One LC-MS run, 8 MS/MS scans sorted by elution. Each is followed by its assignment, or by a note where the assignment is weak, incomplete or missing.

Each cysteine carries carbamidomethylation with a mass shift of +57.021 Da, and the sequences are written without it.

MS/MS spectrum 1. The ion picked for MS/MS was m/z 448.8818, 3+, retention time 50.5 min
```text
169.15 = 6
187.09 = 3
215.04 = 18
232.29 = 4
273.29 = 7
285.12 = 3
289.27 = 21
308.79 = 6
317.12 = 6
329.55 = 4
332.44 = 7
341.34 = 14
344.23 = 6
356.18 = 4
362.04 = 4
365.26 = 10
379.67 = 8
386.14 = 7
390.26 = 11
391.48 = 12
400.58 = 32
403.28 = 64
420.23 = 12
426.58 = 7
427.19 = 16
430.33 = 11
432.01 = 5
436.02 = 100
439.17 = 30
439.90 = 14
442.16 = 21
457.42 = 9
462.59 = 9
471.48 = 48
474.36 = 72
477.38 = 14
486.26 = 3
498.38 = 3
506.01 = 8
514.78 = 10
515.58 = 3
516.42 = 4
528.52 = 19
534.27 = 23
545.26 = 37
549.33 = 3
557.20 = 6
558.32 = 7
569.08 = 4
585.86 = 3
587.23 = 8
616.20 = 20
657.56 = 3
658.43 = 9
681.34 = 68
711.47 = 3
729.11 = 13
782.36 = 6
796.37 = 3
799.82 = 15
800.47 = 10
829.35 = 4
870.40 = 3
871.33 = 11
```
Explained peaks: {"215.04": "y2-17", "232.29": "y2", "289.27": "y3", "317.12": "b4", "344.23": "y8^2+", "365.26": "b10^2+", "379.67": "y9^2+", "386.14": "y4-17", "400.58": "b11^2+", "403.28": "y4", "427.19": "b6-18 or b12-18^2+", "436.02": "b12^2+", "471.48": "b13^2+", "474.36": "y5", "486.26": "y12^2+", "514.78": "y13^2+", "545.26": "y6", "557.20": "b15^2+", "558.32": "y14^2+", "585.86": "b16^2+", "587.23": "b8", "616.20": "y7", "658.43": "b9", "729.11": "b10", "782.36": "b11-18", "800.47": "b11", "829.35": "y10", "871.33": "b12"}
ID: GGDSGAAAAAAAANGGR
Estimated confidence: 99%
Mods: none; Precursor error: +4.3 ppm; Matched intensity: 60%; Bonds covered: 13 of 16; Organism: Trichonephila clavipes; Residues whose order the peaks leave open: G1-D3

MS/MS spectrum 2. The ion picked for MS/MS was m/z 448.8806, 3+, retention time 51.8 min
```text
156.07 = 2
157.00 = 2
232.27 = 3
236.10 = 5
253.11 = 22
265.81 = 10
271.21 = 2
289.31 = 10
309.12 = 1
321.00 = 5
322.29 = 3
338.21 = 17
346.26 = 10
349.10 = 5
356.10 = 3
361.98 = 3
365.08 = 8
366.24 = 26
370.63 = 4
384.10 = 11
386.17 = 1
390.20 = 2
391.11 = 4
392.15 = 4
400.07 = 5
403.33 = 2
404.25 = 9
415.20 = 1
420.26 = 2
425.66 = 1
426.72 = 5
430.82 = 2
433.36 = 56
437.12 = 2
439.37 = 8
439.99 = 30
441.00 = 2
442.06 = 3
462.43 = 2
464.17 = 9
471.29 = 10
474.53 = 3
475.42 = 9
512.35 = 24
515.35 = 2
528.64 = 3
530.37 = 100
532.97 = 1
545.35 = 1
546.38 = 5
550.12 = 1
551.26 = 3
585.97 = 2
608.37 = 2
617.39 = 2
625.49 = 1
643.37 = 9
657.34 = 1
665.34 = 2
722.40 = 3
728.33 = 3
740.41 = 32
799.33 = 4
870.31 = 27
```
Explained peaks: {"232.27": "y2", "289.31": "y3", "404.25": "y4", "462.43": "b13-18^2+", "471.29": "b13^2+", "475.42": "y5", "546.38": "y6", "728.33": "b10", "799.33": "b11"}
ID: GGNSGAAAAAAAADGGR
Estimated confidence: 90%
Mods: none; Precursor error: +1.6 ppm; Matched intensity: 10%; Bonds covered: 6 of 16; Organism: Trichonephila clavipes; Residues whose order the peaks leave open: G1-A10, G16-R17

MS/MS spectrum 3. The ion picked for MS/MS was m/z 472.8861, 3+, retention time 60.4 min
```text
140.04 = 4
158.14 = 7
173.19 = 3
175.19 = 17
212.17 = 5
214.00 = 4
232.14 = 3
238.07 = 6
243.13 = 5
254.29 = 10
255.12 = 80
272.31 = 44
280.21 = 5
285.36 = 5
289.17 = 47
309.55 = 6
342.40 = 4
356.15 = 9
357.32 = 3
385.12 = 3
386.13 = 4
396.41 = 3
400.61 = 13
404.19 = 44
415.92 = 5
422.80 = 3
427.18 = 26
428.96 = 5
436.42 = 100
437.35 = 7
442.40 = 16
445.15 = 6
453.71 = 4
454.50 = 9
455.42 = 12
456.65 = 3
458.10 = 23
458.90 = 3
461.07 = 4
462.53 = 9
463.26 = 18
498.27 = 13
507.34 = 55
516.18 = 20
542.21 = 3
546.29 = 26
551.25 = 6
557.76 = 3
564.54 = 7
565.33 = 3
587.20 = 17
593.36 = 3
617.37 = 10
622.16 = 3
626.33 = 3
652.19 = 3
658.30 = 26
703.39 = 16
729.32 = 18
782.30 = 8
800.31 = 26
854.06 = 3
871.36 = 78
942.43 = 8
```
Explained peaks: {"158.14": "y1-17", "175.19": "y1", "212.17": "b3-18", "232.14": "y2", "289.17": "y3", "356.15": "b5-18 or b10-18^2+", "400.61": "b11^2+", "404.19": "y4", "415.92": "y10^2+", "427.18": "b6-18 or b12-18^2+", "436.42": "b12^2+", "442.40": "y11-18^2+", "445.15": "b6", "498.27": "b14-18^2+ or b7-18", "507.34": "b14^2+", "516.18": "b7", "546.29": "y6", "587.20": "b8", "593.36": "b16^2+", "617.37": "y7", "658.30": "b9", "729.32": "b10", "782.30": "b11-18", "800.31": "b11", "871.36": "b12", "942.43": "b13"}
ID: GGDSGAAAAAAAAADGGR
Estimated confidence: 99%
Mods: none; Precursor error: -1.7 ppm; Matched intensity: 64%; Bonds covered: 12 of 17; Residues whose order the peaks leave open: G1-A6

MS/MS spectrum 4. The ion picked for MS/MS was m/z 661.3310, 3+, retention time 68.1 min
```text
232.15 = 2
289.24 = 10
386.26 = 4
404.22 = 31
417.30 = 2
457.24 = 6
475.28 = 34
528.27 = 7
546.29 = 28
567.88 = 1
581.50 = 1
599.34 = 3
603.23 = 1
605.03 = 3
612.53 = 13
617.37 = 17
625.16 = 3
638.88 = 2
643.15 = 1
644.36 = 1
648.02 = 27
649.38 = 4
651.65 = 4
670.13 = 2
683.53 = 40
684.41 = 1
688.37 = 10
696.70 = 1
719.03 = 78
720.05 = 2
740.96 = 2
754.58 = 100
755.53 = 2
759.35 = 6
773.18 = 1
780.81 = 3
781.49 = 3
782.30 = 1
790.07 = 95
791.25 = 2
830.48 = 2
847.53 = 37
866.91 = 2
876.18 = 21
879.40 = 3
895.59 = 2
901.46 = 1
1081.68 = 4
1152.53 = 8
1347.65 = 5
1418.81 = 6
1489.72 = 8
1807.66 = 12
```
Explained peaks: {"232.15": "y2", "289.24": "y3", "386.26": "y4-18", "404.22": "y4", "457.24": "y5-18", "475.28": "y5", "528.27": "y6-18", "546.29": "y6", "599.34": "y7-18", "612.53": "b15^2+", "617.37": "y7", "638.88": "b16-18^2+", "648.02": "b16^2+", "683.53": "b17^2+", "688.37": "y8", "719.03": "b18^2+", "754.58": "b19^2+", "759.35": "y9", "790.07": "b20^2+", "830.48": "y10", "847.53": "b21^2+", "876.18": "b22^2+", "901.46": "y11", "1081.68": "b13", "1152.53": "b14", "1347.65": "b17-18", "1418.81": "b18-18", "1489.72": "b19-18"}
ID: RLGPGGESGGAAAAAAAAAADGGR
Estimated confidence: 99%
Mods: none; Precursor error: -0.7 ppm; Matched intensity: 91%; Bonds covered: 10 of 23; Residues whose order the peaks leave open: R1-A13, G23-R24

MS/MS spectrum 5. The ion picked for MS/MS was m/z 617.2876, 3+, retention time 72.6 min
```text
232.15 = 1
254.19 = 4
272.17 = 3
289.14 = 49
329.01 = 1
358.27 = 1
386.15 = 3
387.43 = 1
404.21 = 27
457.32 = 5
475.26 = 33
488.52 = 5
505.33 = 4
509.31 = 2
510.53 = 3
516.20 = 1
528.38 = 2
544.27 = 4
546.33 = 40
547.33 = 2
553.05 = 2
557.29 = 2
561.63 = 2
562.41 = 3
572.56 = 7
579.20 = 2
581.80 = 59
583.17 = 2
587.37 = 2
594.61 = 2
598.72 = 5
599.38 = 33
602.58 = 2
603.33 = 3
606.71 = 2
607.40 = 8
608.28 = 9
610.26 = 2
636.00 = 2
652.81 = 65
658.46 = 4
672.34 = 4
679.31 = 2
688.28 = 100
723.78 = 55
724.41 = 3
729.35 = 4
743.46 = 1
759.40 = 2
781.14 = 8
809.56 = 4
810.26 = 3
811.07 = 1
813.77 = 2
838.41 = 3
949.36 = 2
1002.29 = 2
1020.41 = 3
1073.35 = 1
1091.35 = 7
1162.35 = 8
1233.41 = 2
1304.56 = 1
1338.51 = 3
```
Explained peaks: {"272.17": "y3-17", "289.14": "y3", "386.15": "y4-18", "404.21": "y4", "457.32": "y5-18", "475.26": "y5", "505.33": "b6", "546.33": "y6 or b14^2+", "562.41": "b7", "581.80": "b15^2+", "599.38": "y7-18", "607.40": "y15-18^2+", "608.28": "b16-18^2+", "652.81": "b17^2+", "688.28": "y8", "723.78": "b19^2+", "838.41": "b22^2+", "949.36": "b12", "1020.41": "b13", "1091.35": "b14", "1162.35": "b15", "1233.41": "b16", "1304.56": "b17"}
ID: GGYGGLGGGSDAAAAAAAADGGR
Estimated confidence: 50%
Not ruled out: GGYGGIGGGSDAAAAAAAADGGR 50%

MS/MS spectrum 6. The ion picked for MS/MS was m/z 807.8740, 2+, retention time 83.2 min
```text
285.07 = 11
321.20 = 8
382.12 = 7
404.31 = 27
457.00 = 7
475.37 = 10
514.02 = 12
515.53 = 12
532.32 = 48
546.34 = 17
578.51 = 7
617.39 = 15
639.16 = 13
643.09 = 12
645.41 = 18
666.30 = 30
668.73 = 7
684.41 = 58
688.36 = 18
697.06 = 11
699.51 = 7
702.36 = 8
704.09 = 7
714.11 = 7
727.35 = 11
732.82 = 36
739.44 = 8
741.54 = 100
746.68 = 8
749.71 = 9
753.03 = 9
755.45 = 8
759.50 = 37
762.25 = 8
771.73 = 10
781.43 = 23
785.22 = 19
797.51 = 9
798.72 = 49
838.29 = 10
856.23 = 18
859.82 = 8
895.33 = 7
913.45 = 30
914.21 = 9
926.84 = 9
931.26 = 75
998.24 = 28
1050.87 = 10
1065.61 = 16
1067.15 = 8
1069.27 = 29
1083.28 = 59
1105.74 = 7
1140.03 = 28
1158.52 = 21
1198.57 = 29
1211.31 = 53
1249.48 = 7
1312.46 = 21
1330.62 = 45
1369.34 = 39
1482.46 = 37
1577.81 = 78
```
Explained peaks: {"546.34": "y6", "617.39": "y7", "643.09": "b8", "688.36": "y8", "702.36": "y17^2+", "714.11": "b9", "759.50": "y9", "785.22": "b10", "798.72": "precursor-18^2+", "838.29": "b11-18", "856.23": "b11", "998.24": "b13", "1069.27": "b14", "1211.31": "b16"}
ID: GPGGESSAAAAAAAAADGGR
Estimated confidence: 99%
Mods: none; Precursor error: -3.7 ppm; Matched intensity: 23%; Bonds covered: 9 of 19; Organism: Trichonephila clavipes; Residues whose order the peaks leave open: G1-G3, G4-A8, D17-R20

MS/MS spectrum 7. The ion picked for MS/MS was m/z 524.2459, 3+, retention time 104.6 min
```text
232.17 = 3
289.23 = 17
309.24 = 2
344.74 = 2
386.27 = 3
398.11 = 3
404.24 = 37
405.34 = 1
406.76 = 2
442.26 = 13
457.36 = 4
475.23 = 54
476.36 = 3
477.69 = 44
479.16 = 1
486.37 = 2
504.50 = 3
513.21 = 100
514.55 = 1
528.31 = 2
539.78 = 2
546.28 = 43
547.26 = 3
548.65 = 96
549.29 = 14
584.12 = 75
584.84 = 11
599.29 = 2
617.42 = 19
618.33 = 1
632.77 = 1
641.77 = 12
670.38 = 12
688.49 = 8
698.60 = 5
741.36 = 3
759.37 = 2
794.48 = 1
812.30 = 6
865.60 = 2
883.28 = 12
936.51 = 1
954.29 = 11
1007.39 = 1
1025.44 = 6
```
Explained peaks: {"232.17": "y2", "289.23": "y3", "386.27": "y4-18", "398.11": "b5", "404.24": "y4", "405.34": "y4 isotope", "442.26": "b12^2+ or y11-18^2+", "475.23": "y5", "476.36": "y5 isotope", "477.69": "b13^2+", "504.50": "b14-18^2+", "513.21": "b14^2+", "546.28": "y6", "547.26": "y6 isotope", "548.65": "b15^2+", "584.12": "b16^2+", "617.42": "y7", "618.33": "y7 isotope", "641.77": "b17^2+", "688.49": "y8", "812.30": "b11", "883.28": "b12", "954.29": "b13", "1025.44": "b14"}
ID: GPGGESGGAAAAAAAADGGR
Estimated confidence: 65%
Not ruled out: GPGGDSGAAAAAAAAADGGR 30%

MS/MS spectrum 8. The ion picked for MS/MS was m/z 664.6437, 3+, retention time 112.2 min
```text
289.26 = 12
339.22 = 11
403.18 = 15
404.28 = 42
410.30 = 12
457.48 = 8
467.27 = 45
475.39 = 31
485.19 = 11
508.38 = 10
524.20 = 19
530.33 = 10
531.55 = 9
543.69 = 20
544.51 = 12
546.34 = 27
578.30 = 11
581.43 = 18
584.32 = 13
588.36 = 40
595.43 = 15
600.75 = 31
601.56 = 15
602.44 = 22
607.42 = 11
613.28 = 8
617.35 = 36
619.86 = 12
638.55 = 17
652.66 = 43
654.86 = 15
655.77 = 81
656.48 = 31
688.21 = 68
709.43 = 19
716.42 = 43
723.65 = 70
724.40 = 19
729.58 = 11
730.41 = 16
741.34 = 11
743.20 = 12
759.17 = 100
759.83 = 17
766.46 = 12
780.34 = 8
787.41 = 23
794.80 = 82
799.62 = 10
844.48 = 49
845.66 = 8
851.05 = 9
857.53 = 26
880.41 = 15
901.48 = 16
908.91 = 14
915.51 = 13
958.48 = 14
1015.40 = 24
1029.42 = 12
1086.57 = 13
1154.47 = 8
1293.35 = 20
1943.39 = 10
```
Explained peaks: {"289.26": "y3", "404.28": "y4", "475.39": "y5 or b12^2+", "546.34": "y6", "617.35": "y7", "652.66": "b17^2+", "688.21": "y8 or b18^2+", "723.65": "b19^2+", "741.34": "y9-18", "759.83": "b20^2+", "794.80": "b21^2+", "901.48": "y11"}
ID: GGYGGLGGGSDAAAAAAAAAADGGR
Estimated confidence: 90%
Mods: none; Precursor error: -0.0 ppm; Matched intensity: 31%; Bonds covered: 7 of 24; Organism: Trichonephila clavipes; Residues whose order the peaks leave open: G1-A14, G23-R25

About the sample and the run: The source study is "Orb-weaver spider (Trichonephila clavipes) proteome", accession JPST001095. The sample was sourced from Trichonephila clavipes. Experimental condition: material: dragline silk. The sample was digested using trypsin. The mass spectrometer used for acquisition was LTQ Orbitrap. The fragment scans are low resolution (about ±0.5 m/z).